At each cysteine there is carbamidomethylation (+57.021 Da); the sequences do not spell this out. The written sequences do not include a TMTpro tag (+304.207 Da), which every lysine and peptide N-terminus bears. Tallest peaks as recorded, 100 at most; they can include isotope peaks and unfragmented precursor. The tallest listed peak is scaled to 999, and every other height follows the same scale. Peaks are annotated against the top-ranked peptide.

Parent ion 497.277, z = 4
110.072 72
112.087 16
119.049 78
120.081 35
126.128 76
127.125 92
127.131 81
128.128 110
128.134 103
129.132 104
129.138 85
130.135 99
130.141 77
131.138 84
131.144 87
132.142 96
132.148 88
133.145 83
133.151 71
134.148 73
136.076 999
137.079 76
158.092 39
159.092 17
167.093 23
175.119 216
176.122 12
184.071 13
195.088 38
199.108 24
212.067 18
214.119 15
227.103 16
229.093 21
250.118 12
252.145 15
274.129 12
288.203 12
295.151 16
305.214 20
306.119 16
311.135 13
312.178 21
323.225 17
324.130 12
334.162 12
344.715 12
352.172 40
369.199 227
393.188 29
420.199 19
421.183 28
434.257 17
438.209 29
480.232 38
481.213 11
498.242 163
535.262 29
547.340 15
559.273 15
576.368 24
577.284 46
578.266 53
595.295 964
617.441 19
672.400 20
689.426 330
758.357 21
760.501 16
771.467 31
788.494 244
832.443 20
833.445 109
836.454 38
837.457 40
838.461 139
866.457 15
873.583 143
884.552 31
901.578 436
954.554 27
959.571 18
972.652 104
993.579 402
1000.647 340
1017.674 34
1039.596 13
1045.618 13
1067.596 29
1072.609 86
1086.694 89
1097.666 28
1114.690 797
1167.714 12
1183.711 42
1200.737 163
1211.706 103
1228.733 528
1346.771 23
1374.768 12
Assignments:
m/z 175.119: y1 +R
m/z 312.178: y2 +H
m/z 369.199: y3 +G
m/z 595.295: y5 +PE
m/z 758.357: y6 +Y
m/z 689.426: b3 +RID
m/z 788.494: b4 +V
m/z 901.578: b5 +I
m/z 1000.647: b6 +V
m/z 1114.690: b7 +N
m/z 1228.733: b8 +N
m/z 158.092: y1-NH3
m/z 295.151: y2-NH3
m/z 352.172: y3-NH3
m/z 480.232: y4-H2O
m/z 481.213: y4-NH3
m/z 577.284: y5-H2O
m/z 578.266: y5-NH3
m/z 672.400: b3-NH3
m/z 771.467: b4-NH3
m/z 884.552: b5-NH3
m/z 1097.666: b7-NH3
m/z 1211.706: b8-NH3
m/z 1374.768: b9-NH3
m/z 760.501: a4
m/z 873.583: a5
m/z 972.652: a6
m/z 1086.694: a7
m/z 1200.737: a8
m/z 167.093: int(GH-CO)
m/z 195.088: int(GH)
m/z 199.108: int(PE-CO)
m/z 214.119: int(VN)
m/z 227.103: int(PE)
m/z 229.093: int(NN)
m/z 306.119: int(EGH-H2O)
m/z 324.130: int(EGH)
m/z 421.183: int(PEGH)
m/z 110.072: imm. H
m/z 112.087: imm. R-NH3
m/z 136.076: imm. Y
m/z 305.214: cleaved tag
m/z 126.128: tag reporter
m/z 127.125: tag reporter
m/z 127.131: tag reporter
m/z 128.128: tag reporter
m/z 128.134: tag reporter
m/z 129.132: tag reporter
m/z 129.138: tag reporter
m/z 130.135: tag reporter
m/z 130.141: tag reporter
m/z 131.138: tag reporter
m/z 131.144: tag reporter
m/z 132.142: tag reporter
m/z 132.148: tag reporter
m/z 133.145: tag reporter
m/z 133.151: tag reporter
m/z 134.148: tag reporter
m/z 137.079: imm. Y isotope
m/z 176.122: y1 isotope
Leading candidate: RIDVIVNNYPEGHR - high
Taxon: Python bivittatus
Residues whose order the peaks leave open: R1-D3, P10-E11

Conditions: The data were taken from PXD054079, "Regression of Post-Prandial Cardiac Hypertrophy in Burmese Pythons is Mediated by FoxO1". The sample was taken from Python bivittatus. enzyme=trypsin. The spectra were recorded on Q Exactive HF-X. Charge deconvolution was applied to those fragments whose charge was readable.